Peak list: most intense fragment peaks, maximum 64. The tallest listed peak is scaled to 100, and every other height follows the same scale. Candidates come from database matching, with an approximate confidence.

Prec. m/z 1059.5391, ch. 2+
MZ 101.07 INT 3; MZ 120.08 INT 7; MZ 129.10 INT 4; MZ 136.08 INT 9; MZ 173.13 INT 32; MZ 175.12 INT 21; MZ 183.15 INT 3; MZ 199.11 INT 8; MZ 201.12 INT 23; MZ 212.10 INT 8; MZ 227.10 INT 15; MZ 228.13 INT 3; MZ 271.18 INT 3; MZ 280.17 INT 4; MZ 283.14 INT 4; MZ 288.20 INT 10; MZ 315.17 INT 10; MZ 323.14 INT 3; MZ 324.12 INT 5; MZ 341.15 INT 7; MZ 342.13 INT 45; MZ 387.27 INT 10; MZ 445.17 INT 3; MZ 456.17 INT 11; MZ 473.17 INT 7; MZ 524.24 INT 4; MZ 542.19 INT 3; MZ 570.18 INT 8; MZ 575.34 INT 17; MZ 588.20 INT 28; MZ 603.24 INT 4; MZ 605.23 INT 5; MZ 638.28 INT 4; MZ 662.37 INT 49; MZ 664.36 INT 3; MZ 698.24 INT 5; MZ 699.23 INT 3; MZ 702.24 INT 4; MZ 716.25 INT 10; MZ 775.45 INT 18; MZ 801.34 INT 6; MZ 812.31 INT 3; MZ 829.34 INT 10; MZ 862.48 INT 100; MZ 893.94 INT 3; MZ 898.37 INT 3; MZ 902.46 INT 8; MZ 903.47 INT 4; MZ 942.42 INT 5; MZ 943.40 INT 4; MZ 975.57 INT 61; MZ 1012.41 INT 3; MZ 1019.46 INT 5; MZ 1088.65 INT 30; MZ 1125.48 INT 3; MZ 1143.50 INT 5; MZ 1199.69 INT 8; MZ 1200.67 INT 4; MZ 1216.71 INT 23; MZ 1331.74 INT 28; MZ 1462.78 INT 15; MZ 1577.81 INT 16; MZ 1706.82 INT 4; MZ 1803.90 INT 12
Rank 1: SLNPEDMDQLISISGMVIR (prob. 0.90)
Calculated mass: 2117.0497 Da | Bond coverage: 15 of 18 | Protein: DNA replication licensing factor MCM4 (dpa, Q26454) | Residues: 276-294 | Measured neutral mass: 2117.064 Da
Interpreted peaks:
m/z 175.12: y1
m/z 288.20: y2
m/z 387.27: y3
m/z 575.34: y5
m/z 662.37: y6
m/z 775.45: y7
m/z 862.48: y8
m/z 975.57: y9
m/z 1088.65: y10
m/z 1216.71: y11
m/z 1331.74: y12
m/z 1462.78: y13
m/z 1577.81: y14
m/z 1803.90: y16
m/z 902.46: y16^2+
m/z 201.12: b2
m/z 315.17: b3
m/z 1143.50: b10
m/z 271.18: y2-17
m/z 1199.69: y11-17
m/z 893.94: y16-17^2+
m/z 524.24: b5-17
m/z 638.28: b6-18
m/z 1012.41: b9-18
m/z 1125.48: b10-18
m/z 173.13: a2
m/z 199.11: PE-28 internal
m/z 212.10: NP internal
m/z 227.10: PE internal
m/z 228.13: LN internal
m/z 323.14: NPE-18 internal
m/z 324.12: PED-18 internal
m/z 341.15: NPE internal
m/z 342.13: PED internal
m/z 456.17: NPED internal
m/z 473.17: PEDM internal
m/z 588.20: PEDMD internal
m/z 101.07: Imm-Q

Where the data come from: Species: Drosophila melanogaster. Digestion was done with trypsin. MS instrument: Q Exactive | fragmentation: HCD.